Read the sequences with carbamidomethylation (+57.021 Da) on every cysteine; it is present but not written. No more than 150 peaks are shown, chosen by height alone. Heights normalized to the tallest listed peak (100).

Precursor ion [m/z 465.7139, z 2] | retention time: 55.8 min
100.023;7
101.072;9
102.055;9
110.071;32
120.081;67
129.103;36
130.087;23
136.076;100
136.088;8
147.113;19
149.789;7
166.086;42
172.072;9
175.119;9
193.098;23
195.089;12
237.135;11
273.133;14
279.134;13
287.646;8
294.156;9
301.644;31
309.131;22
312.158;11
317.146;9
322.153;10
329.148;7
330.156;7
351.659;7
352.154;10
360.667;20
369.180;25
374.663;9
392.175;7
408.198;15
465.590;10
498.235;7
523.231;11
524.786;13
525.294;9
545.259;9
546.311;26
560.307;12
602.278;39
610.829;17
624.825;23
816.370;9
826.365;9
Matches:
* NGHVHGYF (very high)
Molecular formula: C43H55N13O11
Explained intensity: 53%
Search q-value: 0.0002
Species: Saccharomyces cerevisiae
Observed mass: 929.413 Da
Peak assignments: 136.076 [Y immonium]; 120.081 [F immonium]; 166.086 [y1]; 602.278 [b6]; 110.071 [H immonium]; 301.644 [b6^2]; 309.131 [b3]; 408.198 [b4]; 273.133 [b5^2]; 195.089 [internal-GH]; 523.231 [y4]; 237.135 [internal-HV]; 374.663 [b7-NH3^2]; 172.072 [b2]; 545.259 [b5]; 294.156 [internal-GHV]; 816.370 [y7]; 329.148 [y2]

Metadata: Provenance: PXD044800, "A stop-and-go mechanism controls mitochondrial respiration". organism=Saccharomyces cerevisiae. Conditions of this sample: material: mitochondria. Digestion enzyme: trypsin. The instrument in this experiment was Orbitrap Exploris 480.